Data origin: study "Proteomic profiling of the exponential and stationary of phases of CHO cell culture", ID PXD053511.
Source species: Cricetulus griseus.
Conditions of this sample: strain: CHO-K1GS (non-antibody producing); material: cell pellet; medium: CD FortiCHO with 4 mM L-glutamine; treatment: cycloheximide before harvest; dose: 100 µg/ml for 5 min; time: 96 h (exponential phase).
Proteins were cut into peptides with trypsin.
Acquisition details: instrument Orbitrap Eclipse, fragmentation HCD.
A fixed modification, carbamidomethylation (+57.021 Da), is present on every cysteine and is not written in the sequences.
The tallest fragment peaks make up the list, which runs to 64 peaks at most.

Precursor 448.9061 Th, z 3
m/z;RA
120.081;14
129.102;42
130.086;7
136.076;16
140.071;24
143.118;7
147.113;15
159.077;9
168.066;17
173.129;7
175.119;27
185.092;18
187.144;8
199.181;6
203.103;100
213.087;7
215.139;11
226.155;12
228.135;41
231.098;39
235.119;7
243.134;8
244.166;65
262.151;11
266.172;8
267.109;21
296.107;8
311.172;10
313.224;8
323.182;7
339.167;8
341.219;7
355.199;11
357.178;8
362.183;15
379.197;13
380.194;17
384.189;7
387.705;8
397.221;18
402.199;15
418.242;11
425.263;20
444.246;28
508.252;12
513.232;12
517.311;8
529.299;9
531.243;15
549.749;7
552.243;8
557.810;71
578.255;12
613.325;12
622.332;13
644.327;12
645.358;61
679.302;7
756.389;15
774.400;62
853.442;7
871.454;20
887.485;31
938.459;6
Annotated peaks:
129.102 → y1-H2O
130.086 → y1-NH3
147.113 → y1
203.103 → a2
213.087 → b2-H2O
215.139 → internal LE-CO
226.155 → y2-H2O
228.135 → internal GGL
231.098 → b2
243.134 → internal LE
244.166 → y2
323.182 → y6++
341.219 → internal GGLL
355.199 → y3-H2O
357.178 → internal EGGL
387.705 → y7++
402.199 → internal EGSK
444.246 → y8++
529.299 → y10++
557.810 → y11++
613.325 → y12-H2O++
622.332 → y12++
645.358 → y6
756.389 → y7-H2O
774.400 → y7
887.485 → y8
Best match: TEGGLLEGSKEPK, probability 0.99
Chemical formula: C57H97N15O22; Calculated mass: 1343.6933 Da; Precursor error: +2.4 ppm; Explained intensity: 60%; Bonds covered: 8 of 12; Order taken from the database: G4-L5, G8-E11
Probable co-eluting peptide: HELQANCYEEVKDR, charge 4, m/z 448.46; its peaks: y1 175.119, b2 267.109, b3 380.194, y3 418.242, b4 508.252, y4 517.311, y7 938.459